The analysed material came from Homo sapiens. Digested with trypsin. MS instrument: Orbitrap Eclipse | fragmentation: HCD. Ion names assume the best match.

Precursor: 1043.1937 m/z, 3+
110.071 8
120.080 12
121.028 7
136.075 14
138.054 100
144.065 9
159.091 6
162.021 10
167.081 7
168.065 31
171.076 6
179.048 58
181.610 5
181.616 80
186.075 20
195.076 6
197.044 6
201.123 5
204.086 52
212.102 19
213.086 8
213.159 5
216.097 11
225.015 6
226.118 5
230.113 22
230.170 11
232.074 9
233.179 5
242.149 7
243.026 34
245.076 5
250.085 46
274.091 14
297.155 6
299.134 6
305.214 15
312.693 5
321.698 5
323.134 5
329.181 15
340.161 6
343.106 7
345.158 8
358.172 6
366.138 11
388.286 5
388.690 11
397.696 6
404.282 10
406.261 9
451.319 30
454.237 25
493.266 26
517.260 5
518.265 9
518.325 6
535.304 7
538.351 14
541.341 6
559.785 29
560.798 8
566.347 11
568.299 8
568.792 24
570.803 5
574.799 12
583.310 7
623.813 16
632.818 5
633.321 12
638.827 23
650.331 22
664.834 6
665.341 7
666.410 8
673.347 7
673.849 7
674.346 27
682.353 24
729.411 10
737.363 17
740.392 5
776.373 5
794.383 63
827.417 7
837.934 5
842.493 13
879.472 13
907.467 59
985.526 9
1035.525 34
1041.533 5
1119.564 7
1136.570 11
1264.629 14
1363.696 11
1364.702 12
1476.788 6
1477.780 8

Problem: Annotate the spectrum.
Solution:
179.048: y1
232.074: y2-H2O
250.085: y2
305.214: tag ion
329.181: int TQV
340.161: int QTQ-H2O
345.158: int C[Carbamidomethyl]AL
358.172: int QTQ
406.261: b1
535.304: b2
650.331: b3
737.363: b4
776.373: b5-H2O
794.383: b5
879.472: a6
907.467: b6
1035.525: b7
1136.570: b8
1264.629: b9
1363.696: b10
1364.702: b10 isotope
1476.788: b11
1477.780: b11 isotope

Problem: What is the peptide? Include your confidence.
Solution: [TMTpro]-TEDSGLQTQVIAAATQC[Carbamidomethyl]ALSTSQLVAC[Carbamidomethyl] (0.99)

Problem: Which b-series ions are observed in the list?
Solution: b1, b2, b3, b4, b5, b6, b7, b8, b9, b10 and b11.

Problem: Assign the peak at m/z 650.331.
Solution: At m/z 650.331 the ion is b3, which denotes the first 3 residues (TED), charge 1+.

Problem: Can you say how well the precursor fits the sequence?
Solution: The expected m/z is 1043.1905, making the error +3.0 ppm.